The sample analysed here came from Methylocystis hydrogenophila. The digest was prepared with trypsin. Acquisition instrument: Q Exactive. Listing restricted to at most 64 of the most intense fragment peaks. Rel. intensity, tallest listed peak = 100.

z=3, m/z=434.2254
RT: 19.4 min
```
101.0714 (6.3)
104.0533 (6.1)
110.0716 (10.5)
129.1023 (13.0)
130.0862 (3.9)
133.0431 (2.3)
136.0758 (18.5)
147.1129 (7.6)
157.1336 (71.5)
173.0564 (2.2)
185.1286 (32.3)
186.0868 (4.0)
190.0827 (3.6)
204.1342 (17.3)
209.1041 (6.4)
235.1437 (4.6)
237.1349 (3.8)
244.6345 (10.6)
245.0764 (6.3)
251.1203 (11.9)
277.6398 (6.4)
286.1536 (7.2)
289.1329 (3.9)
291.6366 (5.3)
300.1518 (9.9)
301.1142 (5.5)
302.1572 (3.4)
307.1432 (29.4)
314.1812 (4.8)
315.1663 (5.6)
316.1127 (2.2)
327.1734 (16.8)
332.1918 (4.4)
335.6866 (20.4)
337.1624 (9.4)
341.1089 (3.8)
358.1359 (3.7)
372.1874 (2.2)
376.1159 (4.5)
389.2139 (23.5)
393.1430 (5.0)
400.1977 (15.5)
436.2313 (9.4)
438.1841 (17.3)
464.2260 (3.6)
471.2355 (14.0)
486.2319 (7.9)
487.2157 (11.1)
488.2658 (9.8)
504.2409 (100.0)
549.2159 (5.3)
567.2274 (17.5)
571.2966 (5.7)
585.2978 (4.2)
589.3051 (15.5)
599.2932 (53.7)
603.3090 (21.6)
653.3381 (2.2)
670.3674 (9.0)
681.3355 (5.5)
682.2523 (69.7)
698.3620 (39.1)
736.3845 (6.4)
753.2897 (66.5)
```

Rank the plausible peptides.
* YVHAQVVDGQGK | confident, 99%

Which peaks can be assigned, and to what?
imm Q	101.07
imm H	110.07
y1-H2O+	129.10
y1-NH3+	130.09
imm Y	136.08
y1+	147.11
internal-DG	173.06
internal-GQ	186.09
y2+	204.13
internal-HA	209.10
a2+	235.14
internal-VH	237.13
b5-NH3++	291.64
b5++	300.15
internal-DGQ	301.11
y6++	302.16
y3-H2O+	314.18
y3-NH3+	315.17
y3+	332.19
internal-HAQ	337.16
internal-DGQG	358.14
y4-NH3+	372.19
y4+	389.21
b3+	400.20
internal-VHAQ	436.23
b4+	471.24
y5-H2O+	486.23
y5-NH3+	487.22
y5+	504.24
a5+	571.30
y6-H2O+	585.30
b5+	599.29
y6+	603.31
a6+	670.37
b6-NH3+	681.34
b6+	698.36
Likely also present: LADEMC(cam)K, 2+, precursor 433.69. Ions: b2+ 185.13, y2+ 307.14, y3+ 438.18, y4+ 567.23, y5+ 682.25, y6+ 753.29